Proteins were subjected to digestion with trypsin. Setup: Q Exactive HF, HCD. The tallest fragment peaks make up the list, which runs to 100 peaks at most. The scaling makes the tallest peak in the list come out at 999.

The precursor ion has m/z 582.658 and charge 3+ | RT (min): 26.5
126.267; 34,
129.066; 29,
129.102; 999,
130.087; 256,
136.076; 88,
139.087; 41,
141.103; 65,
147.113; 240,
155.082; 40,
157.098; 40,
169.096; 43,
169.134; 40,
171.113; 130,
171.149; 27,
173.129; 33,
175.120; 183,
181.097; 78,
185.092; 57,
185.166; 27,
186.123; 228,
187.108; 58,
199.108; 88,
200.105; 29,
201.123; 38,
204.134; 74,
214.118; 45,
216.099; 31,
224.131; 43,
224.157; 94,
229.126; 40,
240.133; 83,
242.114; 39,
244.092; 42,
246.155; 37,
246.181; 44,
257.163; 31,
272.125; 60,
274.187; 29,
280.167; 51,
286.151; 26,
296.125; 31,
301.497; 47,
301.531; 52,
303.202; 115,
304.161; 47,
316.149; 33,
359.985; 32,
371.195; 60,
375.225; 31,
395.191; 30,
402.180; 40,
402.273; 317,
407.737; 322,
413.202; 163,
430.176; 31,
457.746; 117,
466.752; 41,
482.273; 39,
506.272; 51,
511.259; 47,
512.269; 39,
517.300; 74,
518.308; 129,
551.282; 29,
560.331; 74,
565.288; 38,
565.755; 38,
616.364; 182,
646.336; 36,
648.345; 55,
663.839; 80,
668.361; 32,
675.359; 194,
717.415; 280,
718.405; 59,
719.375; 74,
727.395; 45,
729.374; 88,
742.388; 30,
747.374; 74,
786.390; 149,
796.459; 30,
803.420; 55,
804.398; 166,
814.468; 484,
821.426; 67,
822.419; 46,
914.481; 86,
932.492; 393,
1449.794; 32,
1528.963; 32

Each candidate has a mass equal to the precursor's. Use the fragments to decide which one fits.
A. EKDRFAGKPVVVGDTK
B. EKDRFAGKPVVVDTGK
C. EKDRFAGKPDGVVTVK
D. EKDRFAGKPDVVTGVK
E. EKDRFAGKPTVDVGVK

Candidate E.

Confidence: very high
Peak annotations: AG internal = 129.066 | y1-H2O+ = 129.102 | y1-NH3+ = 130.087 | y1+ = 147.113 | VG internal = 157.098 | PT-CO internal = 171.113 | TV-CO internal = 173.129 | PT-H2O internal = 181.097 | GK internal = 186.123 | PT internal = 199.108 | TV internal = 201.123 | b2-H2O+ = 240.133 | y2+ = 246.181 | AGK internal = 257.163 | DVG internal = 272.125 | y3+ = 303.202 | TVD internal = 316.149 | VDVG internal = 371.195 | y4+ = 402.273 | y8++ = 407.737 | PTVD internal = 413.202 | b8-H2O++ = 457.746 | b8++ = 466.752 | b9-H2O++ = 506.272 | b4-H2O+ = 511.259 | PTVDV internal = 512.269 | y5+ = 517.300 | y6+ = 616.364 | b12-H2O++ = 663.839 | y7+ = 717.415 | b6-H2O+ = 729.374 | b14-NH3++ = 742.388 | b6+ = 747.374 | b7-H2O+ = 786.390 | y8-H2O+ = 796.459 | b7+ = 804.398 | y8+ = 814.468 | b8-H2O+ = 914.481 | b8+ = 932.492